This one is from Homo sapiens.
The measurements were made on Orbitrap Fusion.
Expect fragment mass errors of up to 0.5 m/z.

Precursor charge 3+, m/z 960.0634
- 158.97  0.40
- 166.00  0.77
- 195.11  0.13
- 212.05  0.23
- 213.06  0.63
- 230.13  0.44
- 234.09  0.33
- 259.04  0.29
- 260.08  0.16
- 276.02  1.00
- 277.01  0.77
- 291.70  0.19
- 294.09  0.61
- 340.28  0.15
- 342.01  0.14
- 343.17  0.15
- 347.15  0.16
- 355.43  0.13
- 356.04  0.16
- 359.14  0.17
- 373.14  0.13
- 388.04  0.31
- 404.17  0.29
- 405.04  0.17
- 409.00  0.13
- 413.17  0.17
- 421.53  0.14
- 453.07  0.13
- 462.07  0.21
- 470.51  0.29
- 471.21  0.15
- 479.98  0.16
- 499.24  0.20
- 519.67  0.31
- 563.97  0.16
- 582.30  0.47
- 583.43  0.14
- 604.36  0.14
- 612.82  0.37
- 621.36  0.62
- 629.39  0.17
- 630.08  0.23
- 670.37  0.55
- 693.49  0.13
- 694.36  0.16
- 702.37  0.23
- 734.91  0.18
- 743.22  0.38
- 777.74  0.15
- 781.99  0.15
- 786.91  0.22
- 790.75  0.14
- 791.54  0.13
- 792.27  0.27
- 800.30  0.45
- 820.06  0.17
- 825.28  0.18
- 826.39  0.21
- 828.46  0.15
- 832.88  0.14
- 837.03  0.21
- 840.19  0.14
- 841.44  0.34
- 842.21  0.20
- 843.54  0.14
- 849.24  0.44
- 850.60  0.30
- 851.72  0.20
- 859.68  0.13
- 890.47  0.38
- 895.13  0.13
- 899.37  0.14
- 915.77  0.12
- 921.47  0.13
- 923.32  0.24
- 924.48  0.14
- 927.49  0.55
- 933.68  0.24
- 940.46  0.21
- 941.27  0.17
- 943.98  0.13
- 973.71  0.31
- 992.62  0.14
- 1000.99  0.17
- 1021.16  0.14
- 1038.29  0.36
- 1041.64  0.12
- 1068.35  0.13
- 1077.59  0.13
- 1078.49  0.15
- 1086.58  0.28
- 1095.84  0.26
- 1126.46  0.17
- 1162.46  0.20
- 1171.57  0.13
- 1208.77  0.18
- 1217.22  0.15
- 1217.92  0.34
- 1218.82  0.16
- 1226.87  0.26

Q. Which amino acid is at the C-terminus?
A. M = methionine.

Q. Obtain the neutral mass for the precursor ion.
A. The value is 2877.168 Da, the product of (m/z − 1.00728) and 3.

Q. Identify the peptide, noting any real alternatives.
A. (tmt)-LRT(ph)QDDGEDENNTWNGNSTQQM(ox) (99%)

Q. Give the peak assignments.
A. 276.02 y2-H2O, 166.00 y1, 621.36 b9-H3PO4^2, 294.09 y2, 927.49 precursor-H3PO4^3, 670.37 b9^2, 582.30 b3-H3PO4, 800.30 b12-H3PO4^2, 849.24 b12^2, 158.97 imm. W, 890.47 b13-H2O^2, 743.22 b11-H3PO4^2, 612.82 b8^2, 1038.29 b6, 519.67 b6^2, 850.60 b13-H3PO4^2, 923.32 b5, 940.46 b6-H3PO4, 499.24 b2 or b7-H3PO4^2, 291.70 b3-H3PO4^2, 734.91 b10^2, 413.17 b5-H3PO4^2, 563.97 b8-H3PO4^2, 343.17 b1, 583.43 b3-H3PO4 isotope, 899.37 b13^2, 924.48 b5 isotope, 992.62 b14^2, 895.13 y8